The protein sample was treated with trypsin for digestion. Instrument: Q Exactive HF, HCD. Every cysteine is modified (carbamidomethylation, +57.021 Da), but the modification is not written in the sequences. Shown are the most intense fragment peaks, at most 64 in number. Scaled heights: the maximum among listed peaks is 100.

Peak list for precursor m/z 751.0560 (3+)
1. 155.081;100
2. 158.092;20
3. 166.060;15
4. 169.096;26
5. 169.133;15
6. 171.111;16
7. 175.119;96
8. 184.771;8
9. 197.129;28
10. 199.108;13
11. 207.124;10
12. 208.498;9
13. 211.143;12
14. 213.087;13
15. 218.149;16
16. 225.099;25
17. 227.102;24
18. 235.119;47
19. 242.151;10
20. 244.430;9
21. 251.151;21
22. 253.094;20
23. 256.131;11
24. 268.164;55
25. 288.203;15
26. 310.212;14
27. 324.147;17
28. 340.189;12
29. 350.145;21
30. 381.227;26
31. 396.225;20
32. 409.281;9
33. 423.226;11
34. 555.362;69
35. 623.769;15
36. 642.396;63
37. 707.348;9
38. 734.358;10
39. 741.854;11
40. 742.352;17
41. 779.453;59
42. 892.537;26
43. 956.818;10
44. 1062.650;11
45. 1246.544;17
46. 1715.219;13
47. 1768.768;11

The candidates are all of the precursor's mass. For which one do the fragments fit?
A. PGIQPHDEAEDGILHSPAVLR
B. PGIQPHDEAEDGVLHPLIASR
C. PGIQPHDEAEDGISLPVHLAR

Which one? A, PGIQPHDEAEDGILHSPAVLR. Matched b and y fragment ions: 12 for A, 7 for B and 8 for C.

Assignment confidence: confident
Peak annotations: [(175.119, "y1"), (288.203, "y2"), (555.362, "y5"), (642.396, "y6"), (779.453, "y7"), (892.537, "y8"), (1062.650, "y10"), (155.081, "b2"), (268.164, "b3"), (396.225, "b4"), (1246.544, "b12"), (623.769, "b12++"), (158.092, "y1-NH3"), (381.227, "y7-H2O++"), (169.096, "PA internal"), (171.111, "GI internal"), (207.124, "PH-CO internal"), (225.099, "HS internal"), (235.119, "PH internal"), (242.151, "IQ internal"), (251.151, "LH internal"), (253.094, "HD internal"), (256.131, "SPA internal"), (350.145, "PHD internal")]